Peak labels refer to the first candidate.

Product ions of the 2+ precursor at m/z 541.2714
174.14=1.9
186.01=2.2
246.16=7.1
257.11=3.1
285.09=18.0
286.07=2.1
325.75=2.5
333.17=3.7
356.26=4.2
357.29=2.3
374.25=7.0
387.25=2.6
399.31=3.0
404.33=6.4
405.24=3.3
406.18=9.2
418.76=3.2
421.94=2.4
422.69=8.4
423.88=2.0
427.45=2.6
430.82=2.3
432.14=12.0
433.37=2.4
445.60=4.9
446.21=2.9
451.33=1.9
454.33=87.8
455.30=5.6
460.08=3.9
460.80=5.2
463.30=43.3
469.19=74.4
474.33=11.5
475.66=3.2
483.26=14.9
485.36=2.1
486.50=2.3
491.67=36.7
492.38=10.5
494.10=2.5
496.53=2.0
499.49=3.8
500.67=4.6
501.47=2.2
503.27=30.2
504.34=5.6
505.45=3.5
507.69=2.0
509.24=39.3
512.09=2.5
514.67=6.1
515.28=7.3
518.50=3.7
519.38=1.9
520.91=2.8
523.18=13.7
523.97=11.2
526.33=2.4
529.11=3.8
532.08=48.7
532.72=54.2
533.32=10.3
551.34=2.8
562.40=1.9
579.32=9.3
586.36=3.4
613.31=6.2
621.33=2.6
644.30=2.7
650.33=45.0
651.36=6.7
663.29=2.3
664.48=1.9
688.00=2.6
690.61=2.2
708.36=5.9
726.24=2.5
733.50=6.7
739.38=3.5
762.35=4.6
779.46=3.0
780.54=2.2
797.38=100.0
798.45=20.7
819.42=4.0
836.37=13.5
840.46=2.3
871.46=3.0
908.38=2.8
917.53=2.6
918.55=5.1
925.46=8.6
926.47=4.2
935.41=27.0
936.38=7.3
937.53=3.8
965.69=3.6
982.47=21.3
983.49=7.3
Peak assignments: y2 +VK at 246.16, y3 +Q at 374.25, y4 +E at 503.27, y5 +M[Oxidation] at 650.33, y6 +F at 797.38, y7 +Q at 925.46, y7²⁺ at 463.30, y8 +G at 982.47, y8²⁺ at 491.67, b3 +VGQ at 285.09, b4 +F at 432.14, b5 +M[Oxidation] at 579.32, b6 +E at 708.36, b7 +Q at 836.37, b8 +V at 935.41, y3-H2O at 356.26, y4-H2O at 485.36, y6-H2O at 779.46, y7-NH3 at 908.38, y7-H2O²⁺ at 454.33, b7-NH3 at 819.42, a3 at 257.11, parent-H2O²⁺ at 532.72, y4 M+1 at 504.34, y5 M+1 at 651.36, y6 M+1 at 798.45, y7 M+1 at 926.47, b8 M+1 at 936.38, y8 M+1 at 983.49
Rank 1: VGQFM[Oxidation]EQVK (99%)
Modified residues: oxidation on M5
Molecular formula: C47H76N12O15S
Intensity explained: 57%
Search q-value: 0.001
Order not fixed by the main ion series: none

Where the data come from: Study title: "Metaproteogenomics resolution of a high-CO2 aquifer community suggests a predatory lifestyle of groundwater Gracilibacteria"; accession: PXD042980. Protease for the digest: trypsin. MS instrument: LTQ Orbitrap Elite | fragmentation: CID. MS2 resolution: low (0.5 m/z tolerance).